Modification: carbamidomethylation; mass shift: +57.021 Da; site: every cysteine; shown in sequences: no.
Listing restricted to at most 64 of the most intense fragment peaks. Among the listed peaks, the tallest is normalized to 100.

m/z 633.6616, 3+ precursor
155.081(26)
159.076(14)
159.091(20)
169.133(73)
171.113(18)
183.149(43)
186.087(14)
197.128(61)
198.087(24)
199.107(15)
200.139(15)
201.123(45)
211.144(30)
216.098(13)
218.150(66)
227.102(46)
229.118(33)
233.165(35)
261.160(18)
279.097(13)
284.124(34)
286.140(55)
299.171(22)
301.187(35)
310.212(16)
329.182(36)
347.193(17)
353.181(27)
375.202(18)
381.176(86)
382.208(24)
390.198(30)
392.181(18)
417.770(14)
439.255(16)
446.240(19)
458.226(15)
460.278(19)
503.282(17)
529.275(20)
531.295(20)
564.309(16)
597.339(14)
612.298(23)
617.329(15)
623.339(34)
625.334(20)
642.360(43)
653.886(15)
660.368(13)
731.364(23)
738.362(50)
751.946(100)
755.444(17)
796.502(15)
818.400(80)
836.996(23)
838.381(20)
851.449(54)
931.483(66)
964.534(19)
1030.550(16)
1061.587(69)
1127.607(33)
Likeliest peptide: ASGIEPGPEPLLDYLEAK
Confidence: almost certain
Runners-up: none close
Modified residues: none; Theoretical neutral mass: 1897.9673 Da; Matched intensity: 37%; Bond coverage: 13 of 17; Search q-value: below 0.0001; From protein: Metal-dependent carboxypeptidase (SPO2053, Q5LRS2); Location: 465-482; Organism: Ruegeria pomeroyi; Order not fixed by the main ion series: A1-S2, P6-G7, P8-E9, A17-K18
Marked peaks:
155.081(26) [none]
159.076(14) [b2]
159.091(20) [none]
169.133(73) [none]
171.113(18) [none]
183.149(43) [none]
186.087(14) [none]
197.128(61) [none]
198.087(24) [b3-H2O]
199.107(15) [none]
200.139(15) [y2-H2O]
201.123(45) [y2-NH3]
211.144(30) [none]
216.098(13) [b3]
218.150(66) [y2]
227.102(46) [none]
229.118(33) [none]
233.165(35) [none]
261.160(18) [none]
279.097(13) [none]
284.124(34) [int EPG]
286.140(55) [none]
299.171(22) [none]
301.187(35) [a4]
310.212(16) [none]
329.182(36) [b4]
347.193(17) [y3]
353.181(27) [none]
375.202(18) [none]
381.176(86) [int EPGP]
382.208(24) [none]
390.198(30) [none]
392.181(18) [int LDY]
417.770(14) [none]
439.255(16) [int PLLD]
446.240(19) [none]
458.226(15) [b5]
460.278(19) [y4]
503.282(17) [none]
529.275(20) [none]
531.295(20) [y9++]
564.309(16) [none]
597.339(14) [none]
612.298(23) [b7]
617.329(15) [none]
623.339(34) [y5]
625.334(20) [none]
642.360(43) [none]
653.886(15) [none]
660.368(13) [none]
731.364(23) [none]
738.362(50) [y6]
751.946(100) [none]
755.444(17) [none]
796.502(15) [none]
818.400(80) [none]
836.996(23) [none]
838.381(20) [none]
851.449(54) [y7]
931.483(66) [none]
964.534(19) [y8]
1030.550(16) [none]
1061.587(69) [y9]
1127.607(33) [none]
Probably mixed in: FLNALTIPVISNNLGDAK [z=3] - b2 261.160, b3 375.202, y4 390.198, b4 446.240, y5 503.282, y6 617.329, b6 660.368, y7 731.364, y8 818.400, y9 931.483, y10 1030.550, y11 1127.607

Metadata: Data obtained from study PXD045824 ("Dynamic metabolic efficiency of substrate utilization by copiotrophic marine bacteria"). The study's record names Alteromonas macleodii and Ruegeria pomeroyi DSS-3. Experimental condition: strain: DSS-3; material: cells; medium: acetate. For digestion, trypsin was used. Spectra from Orbitrap Fusion.